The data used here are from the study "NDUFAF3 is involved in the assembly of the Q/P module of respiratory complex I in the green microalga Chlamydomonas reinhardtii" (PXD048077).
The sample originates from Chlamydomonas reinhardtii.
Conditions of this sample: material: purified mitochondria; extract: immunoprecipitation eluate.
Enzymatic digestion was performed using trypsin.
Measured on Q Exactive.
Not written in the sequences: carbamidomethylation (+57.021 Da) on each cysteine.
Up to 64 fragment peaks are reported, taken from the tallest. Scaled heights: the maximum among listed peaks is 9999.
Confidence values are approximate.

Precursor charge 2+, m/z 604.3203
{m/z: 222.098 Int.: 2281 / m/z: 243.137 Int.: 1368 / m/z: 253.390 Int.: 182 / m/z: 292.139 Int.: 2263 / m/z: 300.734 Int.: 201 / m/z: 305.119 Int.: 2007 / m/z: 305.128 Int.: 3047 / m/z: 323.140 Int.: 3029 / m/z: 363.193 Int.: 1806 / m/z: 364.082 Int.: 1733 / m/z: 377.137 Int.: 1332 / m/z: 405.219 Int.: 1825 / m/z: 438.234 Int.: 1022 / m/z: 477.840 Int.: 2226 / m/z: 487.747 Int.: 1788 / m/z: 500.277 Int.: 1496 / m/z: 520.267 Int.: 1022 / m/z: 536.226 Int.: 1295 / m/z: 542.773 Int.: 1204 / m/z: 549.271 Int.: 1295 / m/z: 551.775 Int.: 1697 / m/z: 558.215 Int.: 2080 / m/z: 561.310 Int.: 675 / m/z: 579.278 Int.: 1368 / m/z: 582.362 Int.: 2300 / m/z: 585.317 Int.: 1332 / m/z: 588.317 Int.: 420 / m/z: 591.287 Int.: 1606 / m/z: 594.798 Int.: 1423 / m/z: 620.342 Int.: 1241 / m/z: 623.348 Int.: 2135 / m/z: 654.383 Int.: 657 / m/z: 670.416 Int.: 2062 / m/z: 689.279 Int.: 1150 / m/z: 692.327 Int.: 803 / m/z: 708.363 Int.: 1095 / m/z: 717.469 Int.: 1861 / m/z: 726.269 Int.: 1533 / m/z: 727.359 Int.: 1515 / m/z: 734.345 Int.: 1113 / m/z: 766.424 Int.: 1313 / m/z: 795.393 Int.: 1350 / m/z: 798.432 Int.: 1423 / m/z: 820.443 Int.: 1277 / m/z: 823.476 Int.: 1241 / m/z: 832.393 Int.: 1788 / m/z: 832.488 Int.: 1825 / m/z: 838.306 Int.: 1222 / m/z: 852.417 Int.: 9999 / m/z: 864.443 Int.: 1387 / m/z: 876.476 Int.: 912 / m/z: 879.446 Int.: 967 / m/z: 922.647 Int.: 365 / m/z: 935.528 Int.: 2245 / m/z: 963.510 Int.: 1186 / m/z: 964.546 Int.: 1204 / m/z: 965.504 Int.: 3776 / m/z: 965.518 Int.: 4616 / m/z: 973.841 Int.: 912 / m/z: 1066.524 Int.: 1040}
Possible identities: {"ELLGSFDASLR": 0.99}
Theoretical neutral mass: 1206.6245 Da
Error: +1.3 ppm
Backbone bonds with an ion: 5 of 10
From protein: NADH:ubiquinone reductase (non-electrogenic) (CHLRE_16g691552v5, A0A2K3CWA6)
Position in protein: 276-286
Species: Chlamydomonas reinhardtii
Neutral mass: 1206.626 Da
Residues whose order the peaks leave open: E1-L2, D7-R11
Assigned peaks:
  852.417 y8
  965.504 y9
  500.277 b5
  243.137 b2
  795.393 y7
  708.363 y6
  561.310 y5